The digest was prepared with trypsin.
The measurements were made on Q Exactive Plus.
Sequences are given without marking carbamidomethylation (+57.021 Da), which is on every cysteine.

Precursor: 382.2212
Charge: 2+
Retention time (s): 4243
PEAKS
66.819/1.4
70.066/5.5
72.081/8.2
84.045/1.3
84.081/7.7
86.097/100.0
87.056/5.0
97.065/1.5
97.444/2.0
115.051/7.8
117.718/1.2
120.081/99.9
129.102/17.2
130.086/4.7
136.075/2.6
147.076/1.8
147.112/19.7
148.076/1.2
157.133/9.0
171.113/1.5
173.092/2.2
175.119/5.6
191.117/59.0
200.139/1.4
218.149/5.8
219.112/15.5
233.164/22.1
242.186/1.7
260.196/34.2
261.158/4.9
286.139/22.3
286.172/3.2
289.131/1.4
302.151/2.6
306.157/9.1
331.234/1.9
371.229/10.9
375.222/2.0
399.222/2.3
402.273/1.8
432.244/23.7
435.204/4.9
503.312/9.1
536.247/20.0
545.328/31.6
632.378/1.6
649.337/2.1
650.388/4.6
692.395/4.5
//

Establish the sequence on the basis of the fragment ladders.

With m/z 382.2212 and charge 2+, the precursor has a neutral mass of 762.428 Da.

y ladder from the C-terminus, baseline water + proton = 19.018:
y1 147.112: +128.094 = K
y2 260.196: +113.084 = L/I
y3 375.222: +115.026 = D
y4 432.244: +57.022 = G
y5 545.328: +113.084 = L/I
y6 692.395: +147.067 = F
Delta mass, final y ion to intact peptide (MH+): 71.04 = A

The peptide matched here is AFIGDIK; its mass is calculated as 762.428 Da. The masses do not tell L from I, so that choice is not read from the ladders.

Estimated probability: 99%
Marked peaks: 147.112 [y1 +K], 260.196 [y2 +I], 375.222 [y3 +D], 432.244 [y4 +G], 545.328 [y5 +I], 692.395 [y6 +F], 219.112 [b2 +AF], 129.102 [y1-H2O], 130.086 [y1-NH3], 242.186 [y2-H2O], 191.117 [a2], 171.113 [internal IG], 233.164 [internal FI-CO], 261.158 [internal FI], 286.139 [internal IGD], 399.222 [internal IGDI], 84.081 [imm K-NH3], 86.097 [imm L/I], 120.081 [imm F]